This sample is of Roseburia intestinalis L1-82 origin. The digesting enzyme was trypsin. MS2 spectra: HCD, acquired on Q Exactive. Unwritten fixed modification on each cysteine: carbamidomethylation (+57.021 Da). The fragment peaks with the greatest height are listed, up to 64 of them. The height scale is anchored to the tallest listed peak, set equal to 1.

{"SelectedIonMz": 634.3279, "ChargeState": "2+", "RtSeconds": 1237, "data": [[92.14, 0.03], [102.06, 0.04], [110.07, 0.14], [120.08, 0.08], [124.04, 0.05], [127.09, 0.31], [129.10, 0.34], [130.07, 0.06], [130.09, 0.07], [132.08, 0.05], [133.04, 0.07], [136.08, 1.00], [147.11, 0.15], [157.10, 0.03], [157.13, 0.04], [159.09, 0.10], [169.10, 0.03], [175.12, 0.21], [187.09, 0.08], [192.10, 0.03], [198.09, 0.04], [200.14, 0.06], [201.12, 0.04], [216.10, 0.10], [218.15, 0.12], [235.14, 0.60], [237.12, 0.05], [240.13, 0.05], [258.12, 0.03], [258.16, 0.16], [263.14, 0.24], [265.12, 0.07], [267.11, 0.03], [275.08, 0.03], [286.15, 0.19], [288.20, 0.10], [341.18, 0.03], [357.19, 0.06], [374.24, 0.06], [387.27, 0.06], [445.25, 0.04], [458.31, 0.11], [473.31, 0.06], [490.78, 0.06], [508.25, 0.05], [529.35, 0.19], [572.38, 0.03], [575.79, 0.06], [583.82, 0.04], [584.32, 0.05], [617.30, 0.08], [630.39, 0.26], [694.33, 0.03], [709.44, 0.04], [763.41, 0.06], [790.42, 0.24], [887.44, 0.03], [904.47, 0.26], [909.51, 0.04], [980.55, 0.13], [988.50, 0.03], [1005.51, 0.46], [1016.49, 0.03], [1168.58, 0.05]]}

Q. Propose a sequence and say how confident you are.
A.
1. VYTNCTAAVLR (high)

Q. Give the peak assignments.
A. 133.04 (C(cam) immonium); 136.08 (Y immonium); 175.12 (y1); 198.09 (internal TN-H2O); 216.10 (internal TN); 235.14 (a2); 237.12 (internal YT-CO); 263.14 (b2); 265.12 (internal YT); 275.08 (internal NC); 288.20 (y2); 387.27 (y3); 458.31 (y4); 529.35 (y5); 575.79 (y10-H2O++); 630.39 (y6); 790.42 (y7); 887.44 (y8-NH3); 904.47 (y8); 1005.51 (y9); 1168.58 (y10)
Probably mixed in: VWAAEHVVGVAK [z=2] - 147.11 (y1); 218.15 (y2); 286.15 (b2); 357.19 (b3); 374.24 (y4); 473.31 (y5); 572.38 (y6); 694.33 (b6); 709.44 (y7); 909.51 (y9); 980.55 (y10)